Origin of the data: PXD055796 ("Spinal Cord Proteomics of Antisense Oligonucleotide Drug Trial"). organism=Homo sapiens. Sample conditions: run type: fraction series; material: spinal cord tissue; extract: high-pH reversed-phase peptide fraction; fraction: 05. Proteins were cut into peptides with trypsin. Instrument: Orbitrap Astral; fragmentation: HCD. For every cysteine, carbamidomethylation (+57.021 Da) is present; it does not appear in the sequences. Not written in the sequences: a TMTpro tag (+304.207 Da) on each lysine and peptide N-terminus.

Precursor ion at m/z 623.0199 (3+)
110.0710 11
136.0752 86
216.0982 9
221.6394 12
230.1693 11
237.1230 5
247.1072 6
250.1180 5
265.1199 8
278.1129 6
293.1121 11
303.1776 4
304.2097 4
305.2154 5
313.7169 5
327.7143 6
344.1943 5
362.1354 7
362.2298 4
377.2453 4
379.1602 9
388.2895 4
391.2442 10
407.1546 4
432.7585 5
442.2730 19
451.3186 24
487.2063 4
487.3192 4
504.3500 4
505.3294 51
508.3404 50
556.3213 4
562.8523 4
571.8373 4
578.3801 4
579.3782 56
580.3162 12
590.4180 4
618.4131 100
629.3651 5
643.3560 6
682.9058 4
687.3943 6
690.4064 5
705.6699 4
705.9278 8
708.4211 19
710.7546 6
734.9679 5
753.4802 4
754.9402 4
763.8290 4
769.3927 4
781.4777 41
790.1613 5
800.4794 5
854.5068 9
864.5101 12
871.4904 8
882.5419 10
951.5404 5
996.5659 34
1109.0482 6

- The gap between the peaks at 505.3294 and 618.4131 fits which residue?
  Measured gap 113.0837 versus residue mass 113.0841: a match to leucine or isoleucine (L/I).

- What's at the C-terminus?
  K = lysine.

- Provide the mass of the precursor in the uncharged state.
  Taking the proton mass 1.00728 off the m/z and then multiplying by 3 gives 1866.038 Da.

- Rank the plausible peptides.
  SLIYTNYEAGK
Reliability: 99%

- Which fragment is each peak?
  {"imm Y": 136.0752, "int(TN)": 216.0982, "int(YT-CO)": 237.1230, "int(YT-H2O)": 247.1072, "int(NY-CO)": 250.1180, "int(YT)": 265.1199, "int(NY)": 278.1129, "int(YE)": 293.1121, "whole tag": 305.2154, "int(YTN)": 379.1602, "int(NYE)": 407.1546, "y1": 451.3186, "b2-H2O": 487.3192, "b2": 505.3294, "y2": 508.3404, "y3": 579.3782, "a3": 590.4180, "b3": 618.4131, "y4-H2O": 690.4064, "y4": 708.4211, "a4": 753.4802, "b4": 781.4777, "b5-H2O": 864.5101, "y5": 871.4904, "b6": 996.5659}

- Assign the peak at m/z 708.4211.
  Ion y4 is the peak at m/z 708.4211: the last 4 residues (EAGK), charge 1+.

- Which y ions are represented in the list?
  y1, y2, y3, y4 and y5.